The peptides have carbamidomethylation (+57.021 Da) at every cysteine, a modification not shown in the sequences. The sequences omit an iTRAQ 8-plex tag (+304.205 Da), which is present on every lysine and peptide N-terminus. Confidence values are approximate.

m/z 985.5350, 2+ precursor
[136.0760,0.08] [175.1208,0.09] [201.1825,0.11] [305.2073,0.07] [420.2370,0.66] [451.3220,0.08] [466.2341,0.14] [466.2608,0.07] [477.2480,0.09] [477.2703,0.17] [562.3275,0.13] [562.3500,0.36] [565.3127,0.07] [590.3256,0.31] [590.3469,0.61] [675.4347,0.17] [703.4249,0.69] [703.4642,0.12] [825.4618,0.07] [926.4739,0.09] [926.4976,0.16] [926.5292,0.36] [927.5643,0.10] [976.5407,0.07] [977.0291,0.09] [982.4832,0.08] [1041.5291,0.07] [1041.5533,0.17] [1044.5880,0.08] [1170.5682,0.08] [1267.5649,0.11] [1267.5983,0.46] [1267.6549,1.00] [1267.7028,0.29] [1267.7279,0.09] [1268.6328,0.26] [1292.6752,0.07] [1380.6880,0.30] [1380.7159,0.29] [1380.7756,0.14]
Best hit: DGLLPEDTFIVGYAR
Conf.: firm, 99%
Modifications: only the fixed ones
Monoisotopic mass: 1969.0463 Da
Matched intensity: 59%
Taxon: Felis catus
Annotated peaks: y1 at 175.1208, y4 at 466.2341, y5 at 565.3127, y7 at 825.4618, y8 at 926.4976, y9 at 1041.5291, y10 at 1170.5682, y11 at 1267.6549, y12 at 1380.7159, b1 at 420.2370, b2 at 477.2703, b3 at 590.3469, b4 at 703.4249, b9 at 1292.6752, a3 at 562.3500, a4 at 675.4347, precursor-H2O++ at 976.5407, precursor-NH3++ at 977.0291, imm. Y at 136.0760

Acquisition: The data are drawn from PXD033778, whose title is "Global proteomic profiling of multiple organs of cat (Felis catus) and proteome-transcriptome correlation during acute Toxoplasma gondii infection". Sample origin: Felis catus. Recorded for this sample: time: 7 days post-infection. Peptides were produced with trypsin as the protease. Source instrument: TripleTOF 5600.